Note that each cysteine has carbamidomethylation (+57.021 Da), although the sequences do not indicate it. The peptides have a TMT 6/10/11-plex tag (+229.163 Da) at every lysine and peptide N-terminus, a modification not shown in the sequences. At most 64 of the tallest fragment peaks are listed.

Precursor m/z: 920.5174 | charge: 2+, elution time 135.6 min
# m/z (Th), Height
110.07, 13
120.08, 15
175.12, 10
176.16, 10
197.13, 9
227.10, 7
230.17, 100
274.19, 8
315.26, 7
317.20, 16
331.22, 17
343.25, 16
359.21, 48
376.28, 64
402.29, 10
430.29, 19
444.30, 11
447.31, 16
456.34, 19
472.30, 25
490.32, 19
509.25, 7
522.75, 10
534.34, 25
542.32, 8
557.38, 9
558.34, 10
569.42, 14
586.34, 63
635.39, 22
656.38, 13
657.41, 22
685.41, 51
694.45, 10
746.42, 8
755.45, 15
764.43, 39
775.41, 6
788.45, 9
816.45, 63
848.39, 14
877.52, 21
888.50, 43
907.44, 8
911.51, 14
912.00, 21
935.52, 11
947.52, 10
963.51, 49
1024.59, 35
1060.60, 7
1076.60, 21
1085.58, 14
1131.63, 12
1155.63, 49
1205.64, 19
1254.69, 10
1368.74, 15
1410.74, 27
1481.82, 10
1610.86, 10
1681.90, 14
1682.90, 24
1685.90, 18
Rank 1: ELNVMFIETSAK
Probability correct: 0.99
Modifications: only the fixed ones | Formula: C77[13C]8H140N16[15N]2O24S | Calculated mass: 1839.0218 Da | Precursor mass error: -0.8 ppm | Intensity explained: 68% | Backbone bonds with an ion: 11 of 11 | From protein: RAB6A, member RAS oncogene family (RAB6A, A0ABI7YVD7) | Species: Felis catus | Precursor neutral mass: 1839.020 Da
Explained peaks:
120.08 imm. F
230.17 whole tag
331.22 a1
359.21 b1
376.28 y1
430.29 y2-NH3
444.30 a2
447.31 y2
472.30 b2
534.34 y3
558.34 a3
586.34 b3
635.39 y4
657.41 a4
685.41 b4
746.42 y5-H2O
764.43 y5
788.45 a5
816.45 b5
877.52 y6
911.51 precursor-H2O++
912.00 precursor-NH3++
935.52 a6
963.51 b6
1024.59 y7
1076.60 b7
1155.63 y8
1205.64 b8
1254.69 y9
1368.74 y10
1481.82 y11

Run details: Species of origin: Felis catus. Recorded for this sample: material: kidney cortex. The peptides come from proteins digested with trypsin. MS used: Orbitrap Fusion Lumos.